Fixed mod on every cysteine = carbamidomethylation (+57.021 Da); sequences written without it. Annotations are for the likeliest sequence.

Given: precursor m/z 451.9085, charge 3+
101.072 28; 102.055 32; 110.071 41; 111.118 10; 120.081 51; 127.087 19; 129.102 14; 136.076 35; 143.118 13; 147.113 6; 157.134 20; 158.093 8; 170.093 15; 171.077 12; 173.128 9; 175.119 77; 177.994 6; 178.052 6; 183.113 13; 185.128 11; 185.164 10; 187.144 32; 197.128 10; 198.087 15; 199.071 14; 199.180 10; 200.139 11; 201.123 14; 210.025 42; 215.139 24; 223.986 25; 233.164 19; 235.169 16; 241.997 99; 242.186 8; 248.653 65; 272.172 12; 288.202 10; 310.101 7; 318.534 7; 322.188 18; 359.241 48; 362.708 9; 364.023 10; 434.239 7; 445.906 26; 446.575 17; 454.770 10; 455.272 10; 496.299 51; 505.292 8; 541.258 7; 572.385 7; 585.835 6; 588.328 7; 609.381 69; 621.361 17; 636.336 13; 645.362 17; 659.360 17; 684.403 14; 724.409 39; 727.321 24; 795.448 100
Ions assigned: y1+ +R (175.119), y2+ +L (288.202), y3+ +A (359.241), y4+ +H (496.299), y4++ (248.653), y5+ +I (609.381), y6+ +D (724.409), y6++ (362.708), y7+ +A (795.448), y8++ +L (454.770), y9++ +T (505.292), y1-NH3+ (158.093), b2-H2O+ (198.087), b2-NH3+ (199.071), b5-H2O+ (541.258), b7-H2O+ (727.321), a1+ (101.072), prec-H2O+++ (445.906), internal LA-CO (157.134), internal LA (185.128), internal TL-CO (187.144), internal TL-H2O (197.128), internal TL (215.139), internal IHA (322.188), imm E (102.055), imm H (110.071), y8++ M+1 (455.272)
Proposed peptide: QSETLADIHALR, firm
Modified residues: none
Precursor error: -0.9 ppm
Cleavages seen: 9 of 11
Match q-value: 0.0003
Observed mass: 1352.704 Da
Residues whose order the peaks leave open: Q1-E3

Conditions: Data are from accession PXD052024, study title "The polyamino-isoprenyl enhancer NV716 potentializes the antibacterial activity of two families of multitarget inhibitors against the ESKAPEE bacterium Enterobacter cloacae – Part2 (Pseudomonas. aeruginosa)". The sample under study is from Pseudomonas aeruginosa BWHPSA046. Experimental condition: strain: PAO1; material: total cell lysate; extract: streptavidin enrichment of desthiobiotin-clicked proteins. Peptides were produced with trypsin as the protease. Acquisition instrument: Q Exactive Plus. Note that fragments of known charge are reported as if singly charged.